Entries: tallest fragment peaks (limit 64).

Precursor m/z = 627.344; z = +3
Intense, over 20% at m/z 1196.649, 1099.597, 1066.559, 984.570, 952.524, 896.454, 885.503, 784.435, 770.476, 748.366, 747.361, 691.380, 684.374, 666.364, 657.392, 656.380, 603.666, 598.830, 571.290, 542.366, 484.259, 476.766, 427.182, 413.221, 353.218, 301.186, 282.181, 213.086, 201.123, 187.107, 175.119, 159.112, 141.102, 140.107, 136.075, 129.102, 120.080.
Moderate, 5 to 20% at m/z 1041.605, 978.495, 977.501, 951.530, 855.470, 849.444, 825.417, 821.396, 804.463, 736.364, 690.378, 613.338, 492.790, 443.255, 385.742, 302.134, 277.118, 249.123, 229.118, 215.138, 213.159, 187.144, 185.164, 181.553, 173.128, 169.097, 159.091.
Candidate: APK[Propionyl]MSLPDVDLDLKGPK
Assignment confidence: 45%
Competing matches: other [55%]
Measured neutral mass: 1879.010 Da
Annotation: 129.102 is y1-H2O; 141.102 is a2; 169.097 is b2; 173.128 is internal-SL-CO; 201.123 is internal-SL; 213.086 is internal-PD; 229.118 is internal-DL; 282.181 is internal-PK[Propionyl]; 301.186 is y3; 353.218 is b3; 385.742 is y7^2; 413.221 is internal-PK[Propionyl]M; 427.182 is internal-PDVD; 443.255 is y8^2; 484.259 is b4; 492.790 is y9^2; 542.366 is y5; 571.290 is b5; 598.830 is y11^2; 603.666 is y16^3; 613.338 is internal-PK[Propionyl]MSL; 656.380 is a6; 657.392 is y6; 666.364 is b6-H2O; 684.374 is b6; 690.378 is y13-NH3^2; 770.476 is y7; 885.503 is y8; 896.454 is b8; 978.495 is b9-NH3; 984.570 is y9; 1099.597 is y10; 1196.649 is y11

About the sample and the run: Organisms in this study: Escherichia coli and Homo sapiens. Experimental condition: strain: A549; material: cells; treatment: 4% formaldehyde fixation; dose: 1 mM labeling reagent; time: 30 min labeling; medium: Ham's F-12K with 10% FBS. Proteins were proteolysed with trypsin. The measurements used Orbitrap Eclipse as the mass spectrometer and HCD for fragmentation.